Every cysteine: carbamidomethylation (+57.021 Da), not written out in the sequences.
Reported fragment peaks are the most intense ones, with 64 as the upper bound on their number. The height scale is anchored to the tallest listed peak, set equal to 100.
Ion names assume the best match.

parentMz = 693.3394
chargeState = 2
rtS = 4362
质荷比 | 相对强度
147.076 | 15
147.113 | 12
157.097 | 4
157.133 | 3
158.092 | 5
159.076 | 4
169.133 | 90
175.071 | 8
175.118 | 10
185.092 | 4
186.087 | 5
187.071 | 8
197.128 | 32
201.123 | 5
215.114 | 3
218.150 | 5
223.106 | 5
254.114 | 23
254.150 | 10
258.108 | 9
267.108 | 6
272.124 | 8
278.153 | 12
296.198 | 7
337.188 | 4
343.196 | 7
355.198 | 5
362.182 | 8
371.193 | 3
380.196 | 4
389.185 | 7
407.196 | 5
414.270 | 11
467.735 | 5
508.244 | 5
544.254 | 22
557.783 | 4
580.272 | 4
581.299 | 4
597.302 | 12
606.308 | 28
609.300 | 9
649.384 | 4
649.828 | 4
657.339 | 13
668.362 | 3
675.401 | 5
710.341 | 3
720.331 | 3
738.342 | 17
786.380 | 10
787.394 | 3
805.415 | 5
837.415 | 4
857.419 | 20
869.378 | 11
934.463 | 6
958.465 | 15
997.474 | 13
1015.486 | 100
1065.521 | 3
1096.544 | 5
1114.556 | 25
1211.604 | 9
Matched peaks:
y1 +K 147.11
y2 +M 278.15
y3 +E 407.20
y4 +H 544.25
y5 +L 657.34
y6 +E 786.38
y7 +A 857.42
y8 +T 958.47
y9 +G 1015.49
y9^2 508.24
y10 +V 1114.56
y10^2 557.78
y11 +P 1211.60
y11^2 606.31
y12^2 +S 649.83
b2 +SS 175.07
b3 +P 272.12
b4 +V 371.19
y3-H2O 389.19
y9-H2O 997.47
y10-H2O 1096.54
y11-H2O^2 597.30
b3-H2O 254.11
a2 147.08
a4 343.20
internal-VG 157.10
internal-GT 159.08
internal-PV-CO 169.13
internal-SP 185.09
internal-PV 197.13
internal-PVG 254.15
internal-HE 267.11
internal-PVGT 355.20
Match: SSPVGTAELHEMK (confidence 0.99)
Mods: none
Precursor mass error: -1.0 ppm
Explained intensity: 75%
Backbone bonds with an ion: 12 of 12
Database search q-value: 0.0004
Order taken from the database: none

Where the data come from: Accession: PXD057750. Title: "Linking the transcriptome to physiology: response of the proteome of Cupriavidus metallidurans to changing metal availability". The sample is from Cupriavidus metallidurans CH34. Sample details: medium: Tris-buffered mineral salt medium with sodium gluconate. Enzymatic digestion was performed using trypsin. The instrument in this experiment was Orbitrap Exploris 480; ions were fragmented by HCD.